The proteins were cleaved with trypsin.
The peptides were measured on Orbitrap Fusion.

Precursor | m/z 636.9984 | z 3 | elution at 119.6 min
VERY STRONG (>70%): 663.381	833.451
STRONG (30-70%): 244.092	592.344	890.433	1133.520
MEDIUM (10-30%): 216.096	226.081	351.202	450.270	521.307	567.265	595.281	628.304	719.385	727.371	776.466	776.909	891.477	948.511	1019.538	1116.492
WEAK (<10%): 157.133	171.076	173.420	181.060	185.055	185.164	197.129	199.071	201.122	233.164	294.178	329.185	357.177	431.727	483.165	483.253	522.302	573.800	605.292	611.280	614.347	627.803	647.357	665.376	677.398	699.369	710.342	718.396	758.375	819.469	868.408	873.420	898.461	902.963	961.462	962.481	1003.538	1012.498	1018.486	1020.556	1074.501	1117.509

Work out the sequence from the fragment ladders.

The precursor ion at m/z 636.9984 carries charge 3+, so its neutral mass is 1907.973 Da.

y ladder (C-terminus first), start = water + proton (19.018):
y2 294.178: +275.160 = a mass that would fit F + K
y3 351.202: +57.024 = G
y4 450.270: +99.068 = V
y5 521.307: +71.037 = A
y6 592.344: +71.037 = A
y7 663.381: +71.037 = A
y8 776.466: +113.085 = L/I
y10 948.511: +172.045 = a mass that would fit D + G
y11 1019.538: +71.027 = A
Last y -> MH+ (whole peptide): 889.44 = a gap (residues unknown)

We read the b series from the N-terminus, starting from a proton (1.007):
b2 244.092: +243.085 = a mass that would fit D + Q, or E + N, or G + W
b3 357.177: +113.085 = L/I
b5 628.304: +271.127 = a mass that would fit D + R
b6 727.371: +99.067 = V
b7 890.433: +163.062 = Y
b8 961.462: +71.029 = A
b9 1018.486: +57.024 = G
b10 1133.520: +115.034 = D

The steps fix <243.085>L<271.127>VYAGDLAAAVG<275.160>, where a mass stands for residues that they leave open. L = Leu or Ile.

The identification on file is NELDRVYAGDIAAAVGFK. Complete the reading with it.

243.085 = NE (calculated 243.086)
271.127 = DR (calculated 271.128)
275.160 = FK (calculated 275.163)
The peptide's calculated mass is 1907.974 Da.

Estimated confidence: high, 99%
Explained peaks:
- 216.096: a2
- 226.081: b2-H2O
- 244.092: b2
- 294.178: y2
- 329.185: a3
- 351.202: y3
- 357.177: b3
- 450.270: y4
- 521.307: y5
- 567.265: b10++
- 592.344: y6
- 611.280: b5-NH3
- 628.304: b5
- 663.381: y7
- 710.342: b6-NH3
- 719.385: y14++
- 727.371: b6
- 776.466: y8
- 776.909: y15++
- 833.451: y16++
- 890.433: b7
- 948.511: y10
- 961.462: b8
- 1018.486: b9
- 1019.538: y11
- 1116.492: b10-NH3
- 1133.520: b10